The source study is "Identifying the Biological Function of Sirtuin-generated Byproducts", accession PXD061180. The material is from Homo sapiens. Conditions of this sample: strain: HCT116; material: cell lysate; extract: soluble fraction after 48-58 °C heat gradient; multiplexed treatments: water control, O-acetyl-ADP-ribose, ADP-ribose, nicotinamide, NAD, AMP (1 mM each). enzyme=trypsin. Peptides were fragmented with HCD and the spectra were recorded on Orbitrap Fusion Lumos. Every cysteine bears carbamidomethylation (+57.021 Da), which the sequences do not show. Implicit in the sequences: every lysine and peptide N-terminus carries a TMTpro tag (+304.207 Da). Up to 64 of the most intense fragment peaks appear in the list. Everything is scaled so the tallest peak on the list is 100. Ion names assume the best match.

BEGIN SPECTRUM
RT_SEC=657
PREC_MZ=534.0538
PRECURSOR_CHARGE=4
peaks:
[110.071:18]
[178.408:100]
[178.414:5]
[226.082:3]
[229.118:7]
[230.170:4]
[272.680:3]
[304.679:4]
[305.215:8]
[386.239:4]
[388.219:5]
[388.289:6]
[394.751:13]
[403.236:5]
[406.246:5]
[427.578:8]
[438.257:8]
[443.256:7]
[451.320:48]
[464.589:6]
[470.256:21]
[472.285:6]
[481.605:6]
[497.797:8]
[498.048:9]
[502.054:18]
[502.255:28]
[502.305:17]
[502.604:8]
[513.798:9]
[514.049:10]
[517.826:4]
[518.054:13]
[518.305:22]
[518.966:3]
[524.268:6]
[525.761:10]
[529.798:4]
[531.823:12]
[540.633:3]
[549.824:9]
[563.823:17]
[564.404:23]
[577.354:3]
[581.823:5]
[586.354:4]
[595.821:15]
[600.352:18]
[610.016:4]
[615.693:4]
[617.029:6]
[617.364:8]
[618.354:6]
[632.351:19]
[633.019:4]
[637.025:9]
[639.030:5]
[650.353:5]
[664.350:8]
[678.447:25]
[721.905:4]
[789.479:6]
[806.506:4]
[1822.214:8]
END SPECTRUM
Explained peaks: 451.320 (y1); 564.404 (y2); 678.447 (y3); 806.506 (y4); 472.285 (y5++); 577.354 (y7++); 304.679 (b2++); 595.821 (b7++); 664.350 (b8++); 789.479 (y4-NH3); 518.054 (precursor-CH4SO++++); 529.798 (precursor-NH3++++); 110.071 (immonium H); 305.215 (whole tag); 518.305 (precursor-CH4SO++++ M+1)
Peptide: M[Oxidation]RPQM[Oxidation]PIHQNLK
Confidence: confident
Theoretical neutral mass: 2132.1844 Da
Bonds covered: 7 of 11
Species: Homo sapiens
Residues whose order the peaks leave open: M1-R2, P3-M5, P6-I7